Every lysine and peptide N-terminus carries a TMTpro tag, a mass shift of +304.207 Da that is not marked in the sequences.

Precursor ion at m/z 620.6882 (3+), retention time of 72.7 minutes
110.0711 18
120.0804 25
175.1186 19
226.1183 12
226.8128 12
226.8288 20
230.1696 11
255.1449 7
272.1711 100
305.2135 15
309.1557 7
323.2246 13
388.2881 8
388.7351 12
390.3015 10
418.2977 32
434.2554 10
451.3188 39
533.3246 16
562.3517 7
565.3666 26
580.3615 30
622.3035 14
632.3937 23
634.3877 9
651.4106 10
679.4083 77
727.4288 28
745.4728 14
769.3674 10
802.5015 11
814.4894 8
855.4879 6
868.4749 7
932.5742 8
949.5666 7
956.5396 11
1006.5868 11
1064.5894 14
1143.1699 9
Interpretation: IFNPQTQFEK
Certainty: very strong, 99%
Modified residues: only the fixed ones | Molecular formula: C74[13C]14H136N16[15N]4O23 | Calculated monoisotopic mass: 1859.0438 Da | Error: -0.6 ppm | Backbone bonds with an ion: 8 of 9 | From protein: Deoxyribodipyrimidine photolyase-class I (phr, Q6ML17) | Protein positions: 382-391 | Taxon: Bdellovibrio bacteriovorus | Measured neutral mass: 1859.043 Da | Order not shown by the fragments: P4-Q5
Matched peaks: 120.08 = imm F | 226.12 = int. PQ | 305.21 = cleaved tag | 390.30 = a1 | 418.30 = b1 | 451.32 = y1 | 562.35 = y2-H2O | 565.37 = b2 | 580.36 = y2 | 651.41 = a3 | 679.41 = b3 | 727.43 = y3 | 855.49 = y4 | 956.54 = y5

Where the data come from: Sampled organism(s): Bdellovibrio bacteriovorus HD100. Sample details: strain: HD100 and K-12 MG1655; material: cell pellet; genotype: wild type; medium: Ca/HEPES buffer. Digestion: trypsin. The instrument used was Orbitrap Fusion Lumos.